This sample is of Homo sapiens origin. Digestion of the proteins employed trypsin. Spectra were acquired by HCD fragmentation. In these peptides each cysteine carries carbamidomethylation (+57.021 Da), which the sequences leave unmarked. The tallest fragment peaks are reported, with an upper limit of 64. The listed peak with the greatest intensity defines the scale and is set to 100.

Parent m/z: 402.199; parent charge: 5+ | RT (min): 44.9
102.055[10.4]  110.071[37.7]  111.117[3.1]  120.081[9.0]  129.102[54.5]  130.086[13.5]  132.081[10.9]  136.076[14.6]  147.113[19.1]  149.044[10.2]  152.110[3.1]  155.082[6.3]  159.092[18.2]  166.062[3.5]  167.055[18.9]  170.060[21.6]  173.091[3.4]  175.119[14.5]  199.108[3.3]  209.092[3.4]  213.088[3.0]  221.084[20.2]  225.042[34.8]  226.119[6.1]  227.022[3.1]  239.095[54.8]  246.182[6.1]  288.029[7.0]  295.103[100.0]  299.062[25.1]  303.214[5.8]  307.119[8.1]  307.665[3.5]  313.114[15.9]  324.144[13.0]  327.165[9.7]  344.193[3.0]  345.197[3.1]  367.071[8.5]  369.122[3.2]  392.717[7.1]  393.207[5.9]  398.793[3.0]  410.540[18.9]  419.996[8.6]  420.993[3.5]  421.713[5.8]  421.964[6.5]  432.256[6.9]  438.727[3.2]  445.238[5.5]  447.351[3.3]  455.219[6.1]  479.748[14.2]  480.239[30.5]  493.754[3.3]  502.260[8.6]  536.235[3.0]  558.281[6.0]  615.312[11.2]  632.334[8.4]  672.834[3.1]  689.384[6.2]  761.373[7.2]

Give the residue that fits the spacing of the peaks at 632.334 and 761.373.
Peak-to-peak difference 129.039; matches glutamate (E), residue mass 129.043.

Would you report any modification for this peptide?
No, none to report.

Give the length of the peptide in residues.
The peptide has 16 residues.

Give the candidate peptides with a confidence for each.
WHPDKNPENKEEAERK [near certain, 99%]

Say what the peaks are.
m/z 129.102: y1-H2O
m/z 110.071: imm H
m/z 147.113: y1
m/z 410.540: y10+++
m/z 159.092: imm W
m/z 130.086: y1-NH3
m/z 324.144: b2
m/z 615.312: y10++
m/z 102.055: imm E
m/z 502.260: y8++
m/z 632.334: y5
m/z 761.373: y6
m/z 432.256: y3
m/z 393.207: a3
m/z 303.214: y2
m/z 445.238: y7++
m/z 307.665: y5-H2O++
m/z 493.754: y8-NH3++
m/z 152.110: y2++
m/z 398.793: precursor-NH3^5

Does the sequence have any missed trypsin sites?
n = 3; after K5, K10 and R15.